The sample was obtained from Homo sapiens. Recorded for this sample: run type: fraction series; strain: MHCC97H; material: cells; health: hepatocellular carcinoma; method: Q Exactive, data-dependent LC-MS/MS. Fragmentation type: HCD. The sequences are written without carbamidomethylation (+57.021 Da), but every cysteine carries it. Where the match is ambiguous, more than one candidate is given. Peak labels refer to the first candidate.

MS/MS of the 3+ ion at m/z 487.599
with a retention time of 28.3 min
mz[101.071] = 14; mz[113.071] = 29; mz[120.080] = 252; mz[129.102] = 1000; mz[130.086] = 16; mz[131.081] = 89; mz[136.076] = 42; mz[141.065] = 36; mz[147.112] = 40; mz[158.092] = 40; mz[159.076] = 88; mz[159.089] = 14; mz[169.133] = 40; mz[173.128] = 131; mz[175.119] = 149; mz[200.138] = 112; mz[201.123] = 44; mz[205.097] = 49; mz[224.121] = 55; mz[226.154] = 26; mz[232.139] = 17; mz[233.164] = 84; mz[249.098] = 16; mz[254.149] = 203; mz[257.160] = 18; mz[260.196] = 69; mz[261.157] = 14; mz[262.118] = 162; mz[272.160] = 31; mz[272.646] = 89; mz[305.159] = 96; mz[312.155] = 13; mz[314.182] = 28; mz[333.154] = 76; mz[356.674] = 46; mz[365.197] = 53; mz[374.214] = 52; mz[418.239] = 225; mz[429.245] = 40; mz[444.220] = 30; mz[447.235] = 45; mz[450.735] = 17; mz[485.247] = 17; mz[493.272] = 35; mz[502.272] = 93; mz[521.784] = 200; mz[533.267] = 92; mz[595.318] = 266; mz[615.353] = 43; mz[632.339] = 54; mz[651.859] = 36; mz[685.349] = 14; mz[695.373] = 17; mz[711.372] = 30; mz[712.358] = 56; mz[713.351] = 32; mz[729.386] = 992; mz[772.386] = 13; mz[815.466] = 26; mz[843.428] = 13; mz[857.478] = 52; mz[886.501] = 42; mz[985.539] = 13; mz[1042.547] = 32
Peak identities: imm F 120.080, a2+ 131.081, b2-H2O+ 141.065, y1-NH3+ 158.092, b2+ 159.076, int. SI-CO 173.128, y1+ 175.119, int. AK 200.138, int. SI 201.123, int. FG 205.097, int. KP 226.154, int. IF-CO 233.164, b3-H2O+ 254.149, int. GAK 257.160, int. IF 261.157, int. FGG 262.118, b3+ 272.160, int. PVD 312.155, int. GGAK 314.182, int. FGGA 333.154, y7++ 365.197, y4+ 418.239, y8++ 429.245, y10++ 493.272, y11++ 521.784, b6+ 533.267, y12++ 595.318, y6+ 632.339, y13++ 651.859, y14++ 695.373, y7-H2O+ 711.372, y7-NH3+ 712.358, y7+ 729.386, y8+ 857.478, y10+ 985.539
Sequence: ASIFGGAKPVDTAAR
Confidence in the match: 0.99
Runners-up: n/a
Elemental formula: C64H105N19O20 | Backbone bonds with an ion: 11 of 14 | Protein match: Eukaryotic translation initiation factor 4B (EIF4B, P23588) | Position in protein: 358-372 | Species: Homo sapiens